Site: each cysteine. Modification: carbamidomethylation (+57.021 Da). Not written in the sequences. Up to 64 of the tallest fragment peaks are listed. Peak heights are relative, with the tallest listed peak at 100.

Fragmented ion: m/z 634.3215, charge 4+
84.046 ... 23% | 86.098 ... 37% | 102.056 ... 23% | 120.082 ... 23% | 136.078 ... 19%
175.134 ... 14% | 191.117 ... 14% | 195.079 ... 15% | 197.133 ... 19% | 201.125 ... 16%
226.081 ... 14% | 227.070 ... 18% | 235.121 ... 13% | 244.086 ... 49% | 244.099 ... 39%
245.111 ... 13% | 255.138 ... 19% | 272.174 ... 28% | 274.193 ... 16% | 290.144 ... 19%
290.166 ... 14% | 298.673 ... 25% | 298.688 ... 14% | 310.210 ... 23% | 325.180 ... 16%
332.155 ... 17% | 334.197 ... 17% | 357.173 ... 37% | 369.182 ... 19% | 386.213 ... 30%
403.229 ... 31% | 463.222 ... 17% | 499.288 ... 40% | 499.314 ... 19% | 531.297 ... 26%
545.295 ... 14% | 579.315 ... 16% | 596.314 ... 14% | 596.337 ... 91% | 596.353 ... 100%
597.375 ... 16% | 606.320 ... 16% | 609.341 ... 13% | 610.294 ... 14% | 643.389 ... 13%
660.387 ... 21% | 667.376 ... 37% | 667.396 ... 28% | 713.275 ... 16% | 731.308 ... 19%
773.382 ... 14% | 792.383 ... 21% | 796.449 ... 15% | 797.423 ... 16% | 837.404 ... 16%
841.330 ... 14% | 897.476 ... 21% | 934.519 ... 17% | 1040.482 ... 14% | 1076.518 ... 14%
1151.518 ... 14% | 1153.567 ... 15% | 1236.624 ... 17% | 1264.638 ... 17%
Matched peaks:
- y(5), 596.353
- L/I immonium, 86.098
- b(3), 357.173
- y(3), 386.213
- y(6), 667.396
- y(2), 272.174
- int(PVL), 310.210
- E immonium, 102.056
- F immonium, 120.082
- y(8), 897.476
- y(12)^2, 660.387
- y(3)-17, 369.182
- b(2)-17, 227.070
- y(6)^2, 334.197
- y(5)-17, 579.315
- b(2)-18, 226.081
- y(5)-17^2, 290.166
First choice: DQLQTFSEEHPVLLTEAPLNPR - highly likely
Formula: C112H176N30O37
Matched intensity: 33%
Bond coverage: 7 of 21
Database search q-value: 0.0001
Protein: Alpha-centractin (ACTR1A, P61163)
Precursor neutral mass: 2533.257 Da
Order taken from the database: D1-L3, Q4-H10, P11-L14, T15-E16, P18-L19, P21-R22

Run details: The biological material was derived from Homo sapiens. Sample details: strain: 201B7 induced pluripotent stem cell line (passage 32); material: cell lysate tryptic digest. The proteins were cleaved with trypsin. Instrument for these spectra: TripleTOF 5600.